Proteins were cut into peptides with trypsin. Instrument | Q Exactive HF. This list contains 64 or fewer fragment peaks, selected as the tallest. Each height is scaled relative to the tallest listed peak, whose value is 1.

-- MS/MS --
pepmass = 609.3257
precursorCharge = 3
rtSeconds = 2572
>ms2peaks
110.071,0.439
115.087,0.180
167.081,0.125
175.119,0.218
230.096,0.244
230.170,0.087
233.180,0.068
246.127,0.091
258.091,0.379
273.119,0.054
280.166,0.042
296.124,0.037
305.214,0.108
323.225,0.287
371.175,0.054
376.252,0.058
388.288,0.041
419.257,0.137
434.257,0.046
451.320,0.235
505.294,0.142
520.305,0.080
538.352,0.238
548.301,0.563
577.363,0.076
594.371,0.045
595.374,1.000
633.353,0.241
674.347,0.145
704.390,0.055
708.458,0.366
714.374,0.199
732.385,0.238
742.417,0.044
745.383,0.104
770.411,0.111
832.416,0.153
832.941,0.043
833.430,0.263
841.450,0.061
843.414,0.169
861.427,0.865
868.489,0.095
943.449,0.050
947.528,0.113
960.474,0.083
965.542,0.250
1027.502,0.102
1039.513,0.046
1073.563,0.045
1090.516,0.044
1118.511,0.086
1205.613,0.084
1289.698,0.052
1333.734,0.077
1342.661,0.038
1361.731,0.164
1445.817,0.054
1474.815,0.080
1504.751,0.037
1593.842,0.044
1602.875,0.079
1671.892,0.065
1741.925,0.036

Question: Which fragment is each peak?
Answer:
451.32,y1
538.35,y2
595.37,y3
708.46,y4
868.49,y5
965.54,y6
419.26,b1
548.30,b2
732.39,b4
861.43,b5
1118.51,b7
577.36,y3-H2O
947.53,y6-H2O
714.37,b4-H2O
843.41,b5-H2O
520.31,a2
704.39,a4
833.43,a5
1090.52,a7
230.10,internal-PC(cam)-CO
258.09,internal-PC(cam)
371.18,internal-PC(cam)I
305.21,whole tag

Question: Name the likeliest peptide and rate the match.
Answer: (tmtpro)-NEPSEPC(cam)IGSK(tmtpro)
Certainty: very strong

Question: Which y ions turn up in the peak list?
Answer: y1, y2, y3, y4, y5 and y6.

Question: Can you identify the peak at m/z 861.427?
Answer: m/z 861.427 is identified as b5, representing the first 5 residues (NEPSE), charge 1+.

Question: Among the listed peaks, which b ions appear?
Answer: b1, b2, b4, b5 and b7.